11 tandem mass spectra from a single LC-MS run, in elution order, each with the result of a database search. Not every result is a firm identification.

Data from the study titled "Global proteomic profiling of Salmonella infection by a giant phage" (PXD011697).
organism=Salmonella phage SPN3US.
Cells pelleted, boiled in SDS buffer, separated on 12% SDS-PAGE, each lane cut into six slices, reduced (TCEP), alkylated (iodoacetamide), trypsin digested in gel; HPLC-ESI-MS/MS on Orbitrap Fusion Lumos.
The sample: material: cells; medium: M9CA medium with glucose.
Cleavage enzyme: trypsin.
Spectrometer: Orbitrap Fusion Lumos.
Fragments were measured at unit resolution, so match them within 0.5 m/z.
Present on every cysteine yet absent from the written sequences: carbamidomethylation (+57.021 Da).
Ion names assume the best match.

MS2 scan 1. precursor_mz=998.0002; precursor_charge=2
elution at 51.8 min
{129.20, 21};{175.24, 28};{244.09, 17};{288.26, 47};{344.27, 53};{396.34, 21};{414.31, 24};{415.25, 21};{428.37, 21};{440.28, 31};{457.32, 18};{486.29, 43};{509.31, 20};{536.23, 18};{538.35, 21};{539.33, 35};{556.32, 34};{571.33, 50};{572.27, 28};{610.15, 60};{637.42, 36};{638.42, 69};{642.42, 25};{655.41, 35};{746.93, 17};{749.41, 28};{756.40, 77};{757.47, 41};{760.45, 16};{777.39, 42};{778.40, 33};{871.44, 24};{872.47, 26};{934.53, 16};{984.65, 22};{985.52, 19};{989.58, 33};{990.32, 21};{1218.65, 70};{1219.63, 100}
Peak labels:
175.24 y1 +R
288.26 y2 +I
571.33 y5 +PGE
642.42 y6 +A
756.40 y7 +N
871.44 y8 +D
984.65 y9 +L
1218.65 y11 +PH
610.15 y11²⁺
486.29 b4
777.39 b6 +QY
457.32 y4-NH3
760.45 b6-NH3
749.41 a6
757.47 y7 isotope
Match: KLEDQYPHLDNAPGEIR (99%)
Modified residues: none
Mass error: +0.0 ppm
Matched intensity: 43%
Bond coverage: 9 of 16
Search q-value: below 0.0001
Precursor neutral mass: 1993.986 Da

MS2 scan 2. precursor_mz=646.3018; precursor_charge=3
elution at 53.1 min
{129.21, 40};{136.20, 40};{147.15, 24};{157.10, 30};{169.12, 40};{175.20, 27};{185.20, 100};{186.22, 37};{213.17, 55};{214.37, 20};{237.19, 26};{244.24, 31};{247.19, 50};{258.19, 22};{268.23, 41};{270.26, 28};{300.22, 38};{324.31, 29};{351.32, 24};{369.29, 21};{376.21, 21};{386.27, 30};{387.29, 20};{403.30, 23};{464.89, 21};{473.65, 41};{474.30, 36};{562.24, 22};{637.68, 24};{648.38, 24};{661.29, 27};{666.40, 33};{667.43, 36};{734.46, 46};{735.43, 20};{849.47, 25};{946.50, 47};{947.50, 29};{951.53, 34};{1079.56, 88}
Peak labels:
147.15 y1 +K
403.30 y3 +QQ
324.31 y5²⁺ +PF
734.46 y6 +S
849.47 y7 +D
946.50 y8 +P
562.24 b5
661.29 b6 +V
129.21 y1-H2O
258.19 y2-NH3
247.19 b2-H2O
376.21 b3-H2O
237.19 a2
136.20 imm. Y
735.43 y6 isotope
947.50 y8 isotope
Match: YTEPAVAGDSPDSPFQQK (90%)
Modified residues: none
Mass error: -0.8 ppm
Matched intensity: 36%
Bond coverage: 8 of 17
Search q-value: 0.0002
Precursor neutral mass: 1935.884 Da

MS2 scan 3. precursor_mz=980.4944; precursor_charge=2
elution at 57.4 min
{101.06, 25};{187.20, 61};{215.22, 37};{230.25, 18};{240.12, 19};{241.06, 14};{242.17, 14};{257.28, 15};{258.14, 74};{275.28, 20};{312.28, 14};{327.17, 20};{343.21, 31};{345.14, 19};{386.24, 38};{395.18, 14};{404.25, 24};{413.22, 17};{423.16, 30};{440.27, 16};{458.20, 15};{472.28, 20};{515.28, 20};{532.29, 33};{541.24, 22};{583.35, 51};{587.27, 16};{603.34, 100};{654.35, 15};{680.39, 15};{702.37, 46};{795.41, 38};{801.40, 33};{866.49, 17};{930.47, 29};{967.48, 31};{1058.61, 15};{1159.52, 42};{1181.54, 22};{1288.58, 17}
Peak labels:
275.28 y2 +QK
404.25 y3 +E
532.29 y4 +Q
603.34 y5 +A
702.37 y6 +V
930.47 y8 +EV
1058.61 y9 +Q
1288.58 y11 +ET
215.22 b2 +TL
343.21 b3 +Q
472.28 b4 +E
258.14 y2-NH3
386.24 y3-H2O
515.28 y4-NH3
541.24 b5-H2O
654.35 b6-H2O
187.20 a2
801.40 b7 or y7
1159.52 y10 or b10
Match: TLQESLETQEVVAQEQK (99%)
Modified residues: none
Mass error: -2.8 ppm
Matched intensity: 61%
Bond coverage: 11 of 16
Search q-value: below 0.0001
Precursor neutral mass: 1958.974 Da

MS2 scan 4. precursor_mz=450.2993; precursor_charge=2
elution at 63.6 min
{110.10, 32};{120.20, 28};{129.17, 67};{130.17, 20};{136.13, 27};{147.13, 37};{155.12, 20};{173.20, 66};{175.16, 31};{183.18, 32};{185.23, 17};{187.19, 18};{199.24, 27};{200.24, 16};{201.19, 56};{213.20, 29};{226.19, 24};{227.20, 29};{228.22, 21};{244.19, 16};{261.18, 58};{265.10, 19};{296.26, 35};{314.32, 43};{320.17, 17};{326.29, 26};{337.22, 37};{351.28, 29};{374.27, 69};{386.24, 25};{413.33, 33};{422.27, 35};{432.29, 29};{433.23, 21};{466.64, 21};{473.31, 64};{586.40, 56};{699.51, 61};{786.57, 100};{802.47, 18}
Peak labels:
147.13 y1 +K
261.18 y2 +N
374.27 y3 +L
473.31 y4 +V
586.40 y5 +L
699.51 y6 +L
786.57 y7 +S
201.19 b2 +IS
314.32 b3 +L
129.17 y1-H2O
244.19 y2-NH3
183.18 b2-H2O
296.26 b3-H2O
173.20 a2
Match: ISLLVLNK (99%)
Modified residues: none
Mass error: -1.2 ppm
Matched intensity: 54%
Bond coverage: 7 of 7
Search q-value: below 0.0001
Precursor neutral mass: 898.584 Da

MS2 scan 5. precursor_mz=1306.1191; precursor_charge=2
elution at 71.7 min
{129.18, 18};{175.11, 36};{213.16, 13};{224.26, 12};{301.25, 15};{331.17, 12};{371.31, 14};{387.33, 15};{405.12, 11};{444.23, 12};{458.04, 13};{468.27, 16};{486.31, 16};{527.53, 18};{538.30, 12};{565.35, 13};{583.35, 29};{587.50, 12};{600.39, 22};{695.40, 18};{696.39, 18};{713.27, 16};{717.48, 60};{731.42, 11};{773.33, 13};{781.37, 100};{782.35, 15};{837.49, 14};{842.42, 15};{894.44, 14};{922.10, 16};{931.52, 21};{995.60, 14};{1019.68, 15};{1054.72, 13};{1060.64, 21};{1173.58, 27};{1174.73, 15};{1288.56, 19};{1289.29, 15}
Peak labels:
175.11 y1 +R
781.37 y6
894.44 y7 +L
995.60 y8 +T
371.31 b3 +[Acetyl]-AKE
486.31 b4 +D
600.39 b5 +N
713.27 b6 +I
842.42 b7 +E
1054.72 y18-H2O²⁺
224.26 b2-H2O
468.27 b4-H2O
583.35 b5-NH3
695.40 b6-H2O
782.35 y6 isotope
Match: [Acetyl]-AKEDNIEM[Oxidation]QGTVLETLPNTM[Oxidation]FR (90%)
Modified residues: acetylation on the N-terminus, oxidation on M8 and oxidation on M20
Mass error: -2.6 ppm
Matched intensity: 45%
Bond coverage: 9 of 21
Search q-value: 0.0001
Precursor neutral mass: 2610.224 Da

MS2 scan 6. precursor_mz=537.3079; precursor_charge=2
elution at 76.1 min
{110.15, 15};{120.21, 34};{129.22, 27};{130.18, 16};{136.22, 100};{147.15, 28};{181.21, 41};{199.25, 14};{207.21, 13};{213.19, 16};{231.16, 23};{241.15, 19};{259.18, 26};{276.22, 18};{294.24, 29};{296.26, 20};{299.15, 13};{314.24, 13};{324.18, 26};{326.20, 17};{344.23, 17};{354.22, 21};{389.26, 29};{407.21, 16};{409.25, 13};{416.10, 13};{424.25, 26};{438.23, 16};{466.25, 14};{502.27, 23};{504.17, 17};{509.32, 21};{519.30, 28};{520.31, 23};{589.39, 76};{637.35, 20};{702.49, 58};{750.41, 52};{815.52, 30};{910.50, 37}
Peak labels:
147.15 y1 +K
276.22 y2 +E
389.26 y3 +L
502.27 y4 +I
589.39 y5 +S
702.49 y6 +L
815.52 y7 +I
129.22 y1-H2O
241.15 b2-H2O
354.22 b3-H2O
231.16 a2
344.23 a3
259.18 b2 or y2-NH3
Match: EEILSILEK (99%)
Modified residues: none
Mass error: -0.3 ppm
Matched intensity: 37%
Bond coverage: 7 of 8
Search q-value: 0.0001
Source protein: Putative radical SAM superfamily protein 2 (SPN3US_0164, G5DEQ7)
Position in protein: 13-21
Protein's organism: Salmonella phage
Precursor neutral mass: 1072.601 Da

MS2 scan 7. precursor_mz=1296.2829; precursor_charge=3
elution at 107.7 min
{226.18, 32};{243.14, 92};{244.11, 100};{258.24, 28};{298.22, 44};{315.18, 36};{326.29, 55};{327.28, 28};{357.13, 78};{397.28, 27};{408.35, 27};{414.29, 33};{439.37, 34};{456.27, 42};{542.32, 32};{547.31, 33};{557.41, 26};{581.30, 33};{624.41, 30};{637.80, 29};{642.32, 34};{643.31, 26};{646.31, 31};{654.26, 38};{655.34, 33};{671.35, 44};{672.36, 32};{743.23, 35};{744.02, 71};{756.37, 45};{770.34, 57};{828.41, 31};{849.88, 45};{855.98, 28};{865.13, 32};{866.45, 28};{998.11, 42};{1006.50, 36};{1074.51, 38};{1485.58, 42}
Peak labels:
581.30 y4
414.29 y6²⁺ +FV
998.11 y19²⁺
744.02 y21³⁺ +AY
243.14 b2 +NQ
654.26 b6
Match: NQLPSNFAELNNTGSAAYPAGASTAAGFLSHFVENYR (60%); alternatively none of these (40%)
Precursor neutral mass: 3885.827 Da

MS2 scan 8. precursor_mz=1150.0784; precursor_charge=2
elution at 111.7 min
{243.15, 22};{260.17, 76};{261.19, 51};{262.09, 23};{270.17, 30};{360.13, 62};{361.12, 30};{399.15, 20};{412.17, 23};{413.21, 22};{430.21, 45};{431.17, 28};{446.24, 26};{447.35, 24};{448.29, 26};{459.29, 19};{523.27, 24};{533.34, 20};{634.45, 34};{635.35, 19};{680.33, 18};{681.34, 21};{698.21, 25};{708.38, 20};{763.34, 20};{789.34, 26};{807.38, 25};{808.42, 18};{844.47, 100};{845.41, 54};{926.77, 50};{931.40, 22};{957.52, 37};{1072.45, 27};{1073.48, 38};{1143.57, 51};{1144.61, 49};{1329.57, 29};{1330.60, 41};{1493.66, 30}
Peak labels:
260.17 y2 +IK
446.24 y3 +W
533.34 y4 +S
634.45 y5 +T
844.47 y7 +PI
957.52 y8 +L
1072.45 y9 +D
1143.57 y10 +A
1329.57 y11 +W
926.77 y15²⁺
361.12 b3 +VCT
448.29 b4 +S
708.38 b6 +PY
807.38 b7 +V
243.15 y2-NH3
430.21 b4-H2O
789.34 b7-H2O
680.33 a6
845.41 y7 isotope
Match: VCTSPYVYWADLPITSWIK (99%)
Modified residues: only the fixed ones
Mass error: +1.2 ppm
Matched intensity: 54%
Bond coverage: 13 of 18
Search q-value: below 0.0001
Source protein: T4-like DNA polymerase (SPN3US_0044, G5DED7)
Position in protein: 114-132
Protein's organism: Salmonella phage
Precursor neutral mass: 2298.142 Da

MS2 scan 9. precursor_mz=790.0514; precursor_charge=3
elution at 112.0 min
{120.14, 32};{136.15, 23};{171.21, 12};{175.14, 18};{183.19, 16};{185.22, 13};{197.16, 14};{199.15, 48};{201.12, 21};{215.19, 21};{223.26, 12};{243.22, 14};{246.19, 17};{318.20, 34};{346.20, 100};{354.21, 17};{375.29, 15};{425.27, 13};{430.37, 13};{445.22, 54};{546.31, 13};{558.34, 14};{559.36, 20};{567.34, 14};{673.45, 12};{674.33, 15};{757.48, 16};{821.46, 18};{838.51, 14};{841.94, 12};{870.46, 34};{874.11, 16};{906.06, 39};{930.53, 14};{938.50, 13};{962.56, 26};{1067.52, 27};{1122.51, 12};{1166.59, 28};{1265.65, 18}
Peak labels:
175.14 y1 +R
246.19 y2 +A
375.29 y3 +E
559.36 y5 +AI
674.33 y6 +D
821.46 y7 +M[Oxidation]
1122.51 y10 +GML
243.22 b2 +EI
354.21 b3-H2O
425.27 b4-H2O
215.19 a2
136.15 imm. Y
Match: EIEAEYPISITGMLM[Oxidation]DAIEAR (85%); alternatively none of these (15%)
Modified residues: oxidation on M15
Mass error: -0.6 ppm
Matched intensity: 23%
Bond coverage: 8 of 20
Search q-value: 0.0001
Precursor neutral mass: 2367.132 Da

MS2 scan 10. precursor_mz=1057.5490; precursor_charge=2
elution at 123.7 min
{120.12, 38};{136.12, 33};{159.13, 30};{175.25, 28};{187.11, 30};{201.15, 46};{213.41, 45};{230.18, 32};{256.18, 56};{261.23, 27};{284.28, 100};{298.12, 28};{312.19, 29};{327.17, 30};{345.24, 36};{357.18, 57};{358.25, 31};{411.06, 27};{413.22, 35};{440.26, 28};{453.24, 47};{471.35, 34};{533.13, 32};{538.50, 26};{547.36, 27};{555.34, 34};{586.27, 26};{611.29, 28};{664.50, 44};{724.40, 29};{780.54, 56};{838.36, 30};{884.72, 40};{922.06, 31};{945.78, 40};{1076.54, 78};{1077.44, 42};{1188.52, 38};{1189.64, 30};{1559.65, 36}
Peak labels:
175.25 y1 +R
547.36 y5
945.78 y9
1076.54 y10 +M
1559.65 y15
780.54 y15²⁺
922.06 y17²⁺ +PW
201.15 b2 +SL
555.34 b5 +APW
838.36 b8 +PVS
159.13 imm. W
1077.44 y10 isotope
Match: SLAPWPVSEAMADIVTSALR (90%)
Modified residues: none
Mass error: -2.0 ppm
Matched intensity: 32%
Bond coverage: 8 of 19
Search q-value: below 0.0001
Precursor neutral mass: 2113.083 Da

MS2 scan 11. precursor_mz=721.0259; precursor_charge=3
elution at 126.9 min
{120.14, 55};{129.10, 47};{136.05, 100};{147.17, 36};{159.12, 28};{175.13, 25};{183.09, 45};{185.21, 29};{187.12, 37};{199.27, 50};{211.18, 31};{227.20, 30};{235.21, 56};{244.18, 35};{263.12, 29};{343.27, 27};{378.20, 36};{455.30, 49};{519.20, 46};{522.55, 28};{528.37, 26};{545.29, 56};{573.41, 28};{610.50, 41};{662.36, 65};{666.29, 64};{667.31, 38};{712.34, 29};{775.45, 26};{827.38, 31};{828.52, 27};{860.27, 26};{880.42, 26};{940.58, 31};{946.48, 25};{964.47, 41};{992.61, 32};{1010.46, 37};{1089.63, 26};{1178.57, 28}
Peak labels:
147.17 y1 +K
244.18 y4²⁺ +VLQ
827.38 y7 +NIL
528.37 y10²⁺ +NGG
610.50 b10²⁺
129.10 y1-H2O
211.18 a2
120.14 imm. F
Match: HTFASHFM[Oxidation]MNGGNILVLQK (25%); alternatively HTFASHFMM[Oxidation]NGGNILVLQK (20%); alternatively none of these (55%)
Positional isomers that this scan does not fully resolve.
Precursor neutral mass: 2160.056 Da